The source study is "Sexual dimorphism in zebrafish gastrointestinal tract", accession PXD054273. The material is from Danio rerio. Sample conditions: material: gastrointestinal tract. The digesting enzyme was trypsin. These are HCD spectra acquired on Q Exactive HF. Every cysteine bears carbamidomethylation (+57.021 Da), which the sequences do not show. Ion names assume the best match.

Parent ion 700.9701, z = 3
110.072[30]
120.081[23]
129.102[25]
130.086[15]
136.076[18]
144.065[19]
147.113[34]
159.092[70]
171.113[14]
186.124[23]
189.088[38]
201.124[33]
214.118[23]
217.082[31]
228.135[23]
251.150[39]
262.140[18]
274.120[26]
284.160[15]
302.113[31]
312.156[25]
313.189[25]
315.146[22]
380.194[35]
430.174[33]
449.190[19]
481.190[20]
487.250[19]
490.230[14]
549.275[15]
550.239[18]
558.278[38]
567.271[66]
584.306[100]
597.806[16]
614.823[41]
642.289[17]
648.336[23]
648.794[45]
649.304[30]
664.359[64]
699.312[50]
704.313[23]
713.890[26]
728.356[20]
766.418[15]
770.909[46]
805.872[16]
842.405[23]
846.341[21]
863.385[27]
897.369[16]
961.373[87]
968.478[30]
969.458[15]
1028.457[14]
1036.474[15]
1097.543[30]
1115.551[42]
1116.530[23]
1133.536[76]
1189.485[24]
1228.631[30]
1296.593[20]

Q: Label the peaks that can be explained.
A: 147.113 y1 +K, 262.140 y2 +D, 487.250 y4 +PQ, 584.306 y5 +P, 728.356 y7 +GS, 842.405 y8 +N, 490.230 y9^2+ +H, 1036.474 y10 +G, 1133.536 y11 +P, 567.271 y11^2+, 1296.593 y12 +Y, 648.794 y12^2+, 805.872 y14^2+ +WQ, 863.385 y15^2+ +D, 129.102 y1-H2O, 130.086 y1-NH3, 704.313 y13-NH3^2+, 312.156 b3-CH4SO, 430.174 internal DWQ, 550.239 internal PGHNGS, 110.072 Imm-H, 136.076 Imm-Y, 159.092 Imm-W

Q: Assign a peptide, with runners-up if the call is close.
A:
1. M(ox)DIDWQYPGHNGSPPQDK | 90%

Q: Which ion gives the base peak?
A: The ion y5 gives the peak at m/z 584.306; it corresponds to the last 5 residues (PPQDK), charge 1+.

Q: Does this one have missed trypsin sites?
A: No missed sites.

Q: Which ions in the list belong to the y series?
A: y1, y2, y4, y5, y7, y8, y9, y10, y11, y12, y14 and y15.